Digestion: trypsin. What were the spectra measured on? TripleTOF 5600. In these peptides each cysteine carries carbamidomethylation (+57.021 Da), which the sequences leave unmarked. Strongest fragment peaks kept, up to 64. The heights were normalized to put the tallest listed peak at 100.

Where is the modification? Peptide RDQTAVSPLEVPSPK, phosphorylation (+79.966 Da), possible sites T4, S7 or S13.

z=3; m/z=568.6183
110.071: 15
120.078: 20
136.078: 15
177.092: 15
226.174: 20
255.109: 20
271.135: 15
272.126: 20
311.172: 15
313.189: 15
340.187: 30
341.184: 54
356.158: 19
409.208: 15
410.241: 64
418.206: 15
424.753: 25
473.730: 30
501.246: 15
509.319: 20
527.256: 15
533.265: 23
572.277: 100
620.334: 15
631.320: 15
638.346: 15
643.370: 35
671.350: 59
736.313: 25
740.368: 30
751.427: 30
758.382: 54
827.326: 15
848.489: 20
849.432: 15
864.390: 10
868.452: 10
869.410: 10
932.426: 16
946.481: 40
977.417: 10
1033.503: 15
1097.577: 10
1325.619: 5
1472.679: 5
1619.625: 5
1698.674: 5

Judged by y8(2+) at 473.730, b7 at 758.382 and y8 at 946.481, the fit is to S13 and not to S7. Ion evidence (b5 at 572.277, b6 at 671.350 and b7 at 758.382) fits S13, not T4. The location is S13: RDQTAVSPLEVPS(+79.97)PK.

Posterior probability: 99%
Identified fragments: 255.109 b2-17, 313.189 y3-98, 340.187 internal PLE, 410.241 y4-98, 424.753 y8-98(2+), 473.730 y8(2+), 501.246 b4, 572.277 b5, 638.346 y6-98, 671.350 b6, 736.313 y6, 740.368 b7-18, 751.427 y7-98, 758.382 b7, 848.489 y8-98, 946.481 y8, 1033.503 y9, 1097.577 b10